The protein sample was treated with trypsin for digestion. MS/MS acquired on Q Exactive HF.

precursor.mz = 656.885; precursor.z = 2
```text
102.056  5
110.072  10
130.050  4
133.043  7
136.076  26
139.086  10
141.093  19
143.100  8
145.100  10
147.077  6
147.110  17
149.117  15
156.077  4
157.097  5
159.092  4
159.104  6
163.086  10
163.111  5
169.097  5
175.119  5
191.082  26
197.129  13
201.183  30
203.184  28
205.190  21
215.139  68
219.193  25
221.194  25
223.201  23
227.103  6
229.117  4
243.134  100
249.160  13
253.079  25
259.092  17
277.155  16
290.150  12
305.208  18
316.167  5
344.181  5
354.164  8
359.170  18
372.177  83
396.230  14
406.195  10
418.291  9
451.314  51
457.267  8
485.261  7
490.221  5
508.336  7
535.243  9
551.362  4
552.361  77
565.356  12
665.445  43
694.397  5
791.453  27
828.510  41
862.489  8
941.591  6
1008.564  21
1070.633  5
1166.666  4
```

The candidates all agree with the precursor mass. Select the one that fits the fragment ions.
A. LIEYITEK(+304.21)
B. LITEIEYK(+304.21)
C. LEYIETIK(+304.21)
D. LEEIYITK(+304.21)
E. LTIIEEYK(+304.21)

Candidate D, LEEIYITK(+304.21).

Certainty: 99%
Peak labels: 451.314 = y1 +K(+304.21) | 552.361 = y2 +T | 665.445 = y3 +I | 828.510 = y4 +Y | 941.591 = y5 +I | 1070.633 = y6 +E | 243.134 = b2 +LE | 372.177 = b3 +E | 485.261 = b4 +I | 354.164 = b3-H2O | 215.139 = a2 | 344.181 = a3 | 249.160 = internal IY-CO | 259.092 = internal EE | 277.155 = internal IY | 406.195 = internal EIY | 102.056 = immonium E | 136.076 = immonium Y